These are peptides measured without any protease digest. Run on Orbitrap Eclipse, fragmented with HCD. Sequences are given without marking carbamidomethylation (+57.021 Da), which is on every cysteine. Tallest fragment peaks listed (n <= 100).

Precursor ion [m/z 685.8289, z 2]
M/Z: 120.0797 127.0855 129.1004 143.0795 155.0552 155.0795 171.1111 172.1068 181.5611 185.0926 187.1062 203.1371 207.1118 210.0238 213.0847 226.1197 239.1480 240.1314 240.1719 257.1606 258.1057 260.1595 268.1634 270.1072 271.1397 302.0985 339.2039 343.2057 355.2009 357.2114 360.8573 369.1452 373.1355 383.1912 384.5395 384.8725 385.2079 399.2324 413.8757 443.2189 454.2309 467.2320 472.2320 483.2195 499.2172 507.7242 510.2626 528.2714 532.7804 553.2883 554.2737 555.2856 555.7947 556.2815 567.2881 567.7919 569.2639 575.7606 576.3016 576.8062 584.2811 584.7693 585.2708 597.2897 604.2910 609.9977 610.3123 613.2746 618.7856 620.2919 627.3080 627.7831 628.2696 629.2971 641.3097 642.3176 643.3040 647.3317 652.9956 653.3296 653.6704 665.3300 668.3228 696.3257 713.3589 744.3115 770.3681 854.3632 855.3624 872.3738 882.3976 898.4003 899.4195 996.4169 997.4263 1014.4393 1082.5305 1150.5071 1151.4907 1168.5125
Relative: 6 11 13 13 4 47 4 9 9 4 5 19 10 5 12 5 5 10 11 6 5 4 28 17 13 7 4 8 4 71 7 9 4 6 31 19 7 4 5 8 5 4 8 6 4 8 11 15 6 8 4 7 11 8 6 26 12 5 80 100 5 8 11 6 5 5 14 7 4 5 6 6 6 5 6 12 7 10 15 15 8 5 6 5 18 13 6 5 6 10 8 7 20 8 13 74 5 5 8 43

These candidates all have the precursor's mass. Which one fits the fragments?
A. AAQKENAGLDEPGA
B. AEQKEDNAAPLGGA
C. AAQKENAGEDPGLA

Answer: C (AAQKENAGEDPGLA). Totals of matched b and y ions: 8 for A, 2 for B and 17 for C.

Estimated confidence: 0.99
Peaks accounted for: 143.0795 [b2], 203.1371 [y2], 258.1057 [internal-AGE], 260.1595 [y3], 268.1634 [internal-PGL], 270.1072 [internal-DPG], 271.1397 [b3], 302.0985 [internal-GED], 357.2114 [y4], 373.1355 [internal-AGED], 383.1912 [internal-DPGL], 399.2324 [b4], 443.2189 [internal-KENA], 454.2309 [y5-H2O], 472.2320 [y5], 499.2172 [b10-NH3^2+], 507.7242 [b10^2+], 510.2626 [b5-H2O], 528.2714 [b5], 575.7606 [b12-H2O^2+], 584.7693 [b12^2+], 585.2708 [b12^2+ isotope], 641.3097 [b13^2+], 642.3176 [b6], 696.3257 [b7-NH3], 713.3589 [b7], 770.3681 [b8], 882.3976 [b9-NH3], 899.4195 [b9], 996.4169 [b10-H2O], 997.4263 [b10-NH3], 1014.4393 [b10], 1082.5305 [y11-H2O], 1150.5071 [b12-H2O], 1151.4907 [b12-NH3], 1168.5125 [b12]